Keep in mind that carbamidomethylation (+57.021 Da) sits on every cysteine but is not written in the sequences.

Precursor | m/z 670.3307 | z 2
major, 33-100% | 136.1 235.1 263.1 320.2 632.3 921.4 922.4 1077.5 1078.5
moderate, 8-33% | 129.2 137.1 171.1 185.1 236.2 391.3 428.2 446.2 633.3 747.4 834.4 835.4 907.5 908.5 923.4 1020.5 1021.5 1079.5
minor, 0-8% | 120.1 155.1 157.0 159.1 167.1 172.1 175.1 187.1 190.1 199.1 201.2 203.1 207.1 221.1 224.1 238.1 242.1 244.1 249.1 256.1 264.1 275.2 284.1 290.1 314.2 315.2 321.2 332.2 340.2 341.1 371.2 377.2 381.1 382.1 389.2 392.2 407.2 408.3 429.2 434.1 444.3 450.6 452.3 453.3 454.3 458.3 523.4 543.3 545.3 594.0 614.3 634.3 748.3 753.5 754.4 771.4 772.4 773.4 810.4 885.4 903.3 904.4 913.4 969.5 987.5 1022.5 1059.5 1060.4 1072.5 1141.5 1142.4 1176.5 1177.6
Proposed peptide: YVGVSSDSVGGFR(+10.01), 99%
Error: +1.9 ppm
Backbone bonds with an ion: 12 of 12
Organism: Homo sapiens
Stretches of unproven order: none
Fragment matches: 235.1 -> a2, 1077.5 -> y11, 921.4 -> y9, 1078.5 -> y11 13C, 922.4 -> y9 13C, 632.3 -> y6, 263.1 -> b2, 320.2 -> b3, 834.4 -> y8, 446.2 -> y4, 185.1 -> y1, 633.3 -> y6 13C, 391.3 -> a4, 1020.5 -> y10, 835.4 -> y8 13C, 747.4 -> y7, 428.2 -> y4-H2O, 314.2 -> y2-H2O, 1059.5 -> y11-H2O, 1176.5 -> y12, 389.2 -> y3, 903.3 -> y9-H2O, 545.3 -> y5, 120.1 -> F immonium, 748.3 -> y7 13C, 371.2 -> y3-H2O, 614.3 -> y6-H2O, 332.2 -> y2, 1177.6 -> y12 13C

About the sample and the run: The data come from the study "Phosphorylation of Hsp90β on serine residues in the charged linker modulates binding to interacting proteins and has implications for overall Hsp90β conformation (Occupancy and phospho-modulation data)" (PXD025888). Derived from Homo sapiens. Mass spectrometer used: Orbitrap Fusion. The fragment scans are low resolution (about ±0.5 m/z).